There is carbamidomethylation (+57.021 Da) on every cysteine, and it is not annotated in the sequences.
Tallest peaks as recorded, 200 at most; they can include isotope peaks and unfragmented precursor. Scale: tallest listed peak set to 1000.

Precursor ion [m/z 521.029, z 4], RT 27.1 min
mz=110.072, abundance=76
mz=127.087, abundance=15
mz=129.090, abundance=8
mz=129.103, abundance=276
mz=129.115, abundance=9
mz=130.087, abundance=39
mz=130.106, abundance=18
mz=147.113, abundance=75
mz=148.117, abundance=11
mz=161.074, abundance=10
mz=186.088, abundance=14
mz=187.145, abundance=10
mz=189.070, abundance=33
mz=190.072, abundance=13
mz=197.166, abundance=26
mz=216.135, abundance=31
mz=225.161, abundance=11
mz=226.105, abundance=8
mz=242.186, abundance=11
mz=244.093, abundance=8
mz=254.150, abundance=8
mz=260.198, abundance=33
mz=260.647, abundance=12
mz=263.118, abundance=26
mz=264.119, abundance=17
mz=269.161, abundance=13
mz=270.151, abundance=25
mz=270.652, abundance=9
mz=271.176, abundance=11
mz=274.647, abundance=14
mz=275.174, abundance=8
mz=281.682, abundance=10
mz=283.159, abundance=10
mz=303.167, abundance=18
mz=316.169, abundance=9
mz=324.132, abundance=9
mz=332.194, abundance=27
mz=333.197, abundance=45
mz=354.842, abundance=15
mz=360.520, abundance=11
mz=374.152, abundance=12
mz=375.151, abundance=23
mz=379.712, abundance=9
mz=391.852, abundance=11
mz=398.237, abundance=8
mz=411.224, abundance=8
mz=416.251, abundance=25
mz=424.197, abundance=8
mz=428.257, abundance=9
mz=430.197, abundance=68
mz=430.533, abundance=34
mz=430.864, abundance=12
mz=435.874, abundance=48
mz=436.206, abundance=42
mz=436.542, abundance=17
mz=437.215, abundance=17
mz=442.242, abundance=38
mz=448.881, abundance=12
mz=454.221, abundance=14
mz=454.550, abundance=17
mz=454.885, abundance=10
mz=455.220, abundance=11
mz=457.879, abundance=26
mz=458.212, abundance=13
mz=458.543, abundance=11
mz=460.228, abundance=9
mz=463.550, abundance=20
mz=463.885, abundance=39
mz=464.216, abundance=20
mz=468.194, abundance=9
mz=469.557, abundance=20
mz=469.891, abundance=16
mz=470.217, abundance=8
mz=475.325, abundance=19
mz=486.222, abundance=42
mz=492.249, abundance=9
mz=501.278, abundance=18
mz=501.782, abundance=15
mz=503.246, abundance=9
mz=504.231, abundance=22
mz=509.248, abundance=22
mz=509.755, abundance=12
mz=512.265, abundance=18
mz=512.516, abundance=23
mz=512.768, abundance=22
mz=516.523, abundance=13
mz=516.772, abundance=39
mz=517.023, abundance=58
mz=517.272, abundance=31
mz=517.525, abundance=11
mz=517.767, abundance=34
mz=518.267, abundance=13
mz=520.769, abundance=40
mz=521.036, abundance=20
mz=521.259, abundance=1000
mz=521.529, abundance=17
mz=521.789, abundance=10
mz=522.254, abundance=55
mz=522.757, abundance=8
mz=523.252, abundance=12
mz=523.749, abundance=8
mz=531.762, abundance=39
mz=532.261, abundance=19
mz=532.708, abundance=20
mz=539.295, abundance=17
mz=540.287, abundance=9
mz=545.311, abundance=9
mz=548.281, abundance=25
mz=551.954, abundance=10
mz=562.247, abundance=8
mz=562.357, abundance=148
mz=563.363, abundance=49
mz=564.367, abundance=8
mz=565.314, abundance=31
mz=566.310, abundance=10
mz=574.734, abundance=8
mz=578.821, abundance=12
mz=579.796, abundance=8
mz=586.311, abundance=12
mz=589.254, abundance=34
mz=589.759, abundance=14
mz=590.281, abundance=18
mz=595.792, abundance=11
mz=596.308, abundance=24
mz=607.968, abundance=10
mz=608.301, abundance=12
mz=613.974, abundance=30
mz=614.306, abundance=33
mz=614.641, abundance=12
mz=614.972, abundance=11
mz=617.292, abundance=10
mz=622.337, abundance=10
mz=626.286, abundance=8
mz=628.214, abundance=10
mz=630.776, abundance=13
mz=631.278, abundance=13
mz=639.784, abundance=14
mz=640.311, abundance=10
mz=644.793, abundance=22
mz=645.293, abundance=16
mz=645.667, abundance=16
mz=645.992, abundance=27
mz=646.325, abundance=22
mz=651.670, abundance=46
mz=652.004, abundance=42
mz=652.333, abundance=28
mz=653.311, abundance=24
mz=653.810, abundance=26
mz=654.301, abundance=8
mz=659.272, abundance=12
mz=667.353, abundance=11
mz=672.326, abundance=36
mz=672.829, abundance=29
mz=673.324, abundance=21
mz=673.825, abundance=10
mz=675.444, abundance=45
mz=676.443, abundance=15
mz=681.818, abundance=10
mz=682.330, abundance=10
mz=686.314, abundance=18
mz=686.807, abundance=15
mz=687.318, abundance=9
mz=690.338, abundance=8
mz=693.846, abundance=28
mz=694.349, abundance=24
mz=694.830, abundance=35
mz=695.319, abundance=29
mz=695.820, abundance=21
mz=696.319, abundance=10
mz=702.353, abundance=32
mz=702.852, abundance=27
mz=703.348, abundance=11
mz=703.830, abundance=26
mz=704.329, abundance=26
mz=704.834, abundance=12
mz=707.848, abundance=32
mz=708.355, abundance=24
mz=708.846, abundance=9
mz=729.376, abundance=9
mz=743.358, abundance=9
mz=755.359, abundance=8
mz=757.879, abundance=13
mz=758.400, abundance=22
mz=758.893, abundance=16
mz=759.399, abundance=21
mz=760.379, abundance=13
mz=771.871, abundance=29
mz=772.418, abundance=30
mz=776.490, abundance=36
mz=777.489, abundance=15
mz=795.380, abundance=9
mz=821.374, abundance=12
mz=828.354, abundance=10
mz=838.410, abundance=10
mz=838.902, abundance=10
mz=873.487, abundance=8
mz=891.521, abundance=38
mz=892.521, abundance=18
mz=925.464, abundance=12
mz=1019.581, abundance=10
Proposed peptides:
1) KLADHICSHQDTISSKLK: 99%
PTMs: only the fixed ones
Explained intensity: 43%
Cleavages seen: 15 of 17
Protein match: Alpha-fetoprotein-like (LOC110089918, A0A6J0V7Y0)
Residues: 286-303
Order not fixed by the main ion series: A3-D4, S15-K16
Peak annotations: {"129.103": "y1-H2O", "562.357": "y5", "110.072": "immonium H", "147.113": "y1", "517.023": "precursor-NH3⁴⁺ iso1", "563.363": "y5 iso1", "435.874": "b11³⁺", "651.670": "y17³⁺", "675.444": "y6", "436.206": "b11³⁺ iso1", "652.004": "y17³⁺ iso1", "516.772": "precursor-NH3⁴⁺", "531.762": "b9²⁺", "130.087": "y1-NH3", "891.521": "y8", "776.490": "y7", "694.830": "b12-H2O²⁺", "260.198": "y2", "614.306": "y16³⁺ iso1", "702.353": "y12²⁺", "565.314": "b5", "517.272": "precursor-NH3⁴⁺ iso2", "216.135": "int(SK)", "613.974": "y16³⁺", "695.319": "b12-NH3²⁺", "693.846": "y12-NH3²⁺", "652.333": "y17³⁺ iso2", "702.852": "y12²⁺ iso1", "703.830": "b12²⁺", "704.329": "b12²⁺ iso1", "653.810": "b11²⁺ iso1", "548.281": "b5-NH3", "416.251": "int(ISSK)", "694.349": "y12-NH3²⁺ iso1", "653.311": "b11²⁺", "644.793": "b11-NH3²⁺", "759.399": "y13²⁺ iso1", "695.820": "b12-NH3²⁺ iso1", "469.557": "b12³⁺", "532.261": "b9²⁺ iso1", "475.325": "y4", "892.521": "y8 iso1", "130.106": "y1-H2O iso1", "303.167": "int(SSK)", "437.215": "int(LADH)", "436.542": "b11³⁺ iso2", "758.893": "y13²⁺", "645.667": "b17³⁺", "645.293": "b11-NH3²⁺ iso1", "469.891": "b12³⁺ iso1", "777.489": "y7 iso1", "354.842": "b9³⁺", "676.443": "y6 iso1", "274.647": "b5-NH3²⁺", "516.523": "precursor-H2O⁴⁺", "760.379": "b13²⁺", "704.834": "b12²⁺ iso2", "925.464": "b8", "578.821": "y10²⁺", "614.641": "y16³⁺ iso2", "608.301": "b16³⁺ iso1", "703.348": "y12²⁺ iso2", "614.972": "y16³⁺ iso3", "595.792": "b10²⁺", "242.186": "b2", "517.525": "precursor-NH3⁴⁺ iso3", "148.117": "y1 iso1", "225.161": "b2-NH3", "281.682": "y5²⁺", "1019.581": "y9", "283.159": "b5²⁺", "551.954": "y14³⁺", "696.319": "b12-NH3²⁺ iso2", "622.337": "y11²⁺", "607.968": "b16³⁺", "428.257": "b4", "324.132": "int(ADH)", "795.380": "b14-NH3²⁺", "564.367": "y5 iso2", "411.224": "b4-NH3", "244.093": "int(QD)"}

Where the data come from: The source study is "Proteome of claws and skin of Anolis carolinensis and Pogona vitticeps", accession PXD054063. The study covers Anolis carolinensis and Pogona vitticeps. Sample conditions: material: back skin. Protease for the digest: trypsin. Which instrument and fragmentation? Orbitrap Exploris 480 and HCD.